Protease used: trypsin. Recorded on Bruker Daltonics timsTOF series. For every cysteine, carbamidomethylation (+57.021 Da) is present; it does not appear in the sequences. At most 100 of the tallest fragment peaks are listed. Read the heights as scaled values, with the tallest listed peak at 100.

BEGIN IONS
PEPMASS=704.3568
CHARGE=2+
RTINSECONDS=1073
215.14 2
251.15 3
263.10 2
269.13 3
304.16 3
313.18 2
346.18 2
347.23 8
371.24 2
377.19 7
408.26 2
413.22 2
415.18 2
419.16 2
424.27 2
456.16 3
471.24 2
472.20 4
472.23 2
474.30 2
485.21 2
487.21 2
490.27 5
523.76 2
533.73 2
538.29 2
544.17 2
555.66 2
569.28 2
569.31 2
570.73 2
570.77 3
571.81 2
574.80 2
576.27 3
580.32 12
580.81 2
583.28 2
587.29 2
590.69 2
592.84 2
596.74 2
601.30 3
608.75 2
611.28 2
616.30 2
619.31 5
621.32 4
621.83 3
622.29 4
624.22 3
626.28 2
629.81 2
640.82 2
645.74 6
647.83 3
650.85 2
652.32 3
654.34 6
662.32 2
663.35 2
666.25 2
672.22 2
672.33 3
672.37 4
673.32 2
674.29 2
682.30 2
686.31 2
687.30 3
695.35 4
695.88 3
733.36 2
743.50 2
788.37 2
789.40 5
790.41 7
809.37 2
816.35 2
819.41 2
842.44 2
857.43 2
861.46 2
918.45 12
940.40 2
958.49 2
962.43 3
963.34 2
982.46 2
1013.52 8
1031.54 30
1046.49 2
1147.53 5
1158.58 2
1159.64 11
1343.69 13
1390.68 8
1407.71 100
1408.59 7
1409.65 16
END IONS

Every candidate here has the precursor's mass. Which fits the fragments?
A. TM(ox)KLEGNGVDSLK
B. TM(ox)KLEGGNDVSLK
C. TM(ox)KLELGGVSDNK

Option B, TM(ox)KLEGGNDVSLK.

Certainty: near certain, 99%
Fragment matches: 347.23 is y3 | 377.19 is b3 | 490.27 is b4 | 571.81 is y11-NH3^2 | 580.32 is y11^2 | 601.30 is b5-H2O | 619.31 is b5 | 733.36 is b7 | 789.40 is y8 | 918.45 is y9 | 962.43 is b9 | 1013.52 is y10-H2O | 1031.54 is y10 | 1159.64 is y11 | 1407.71 is precursor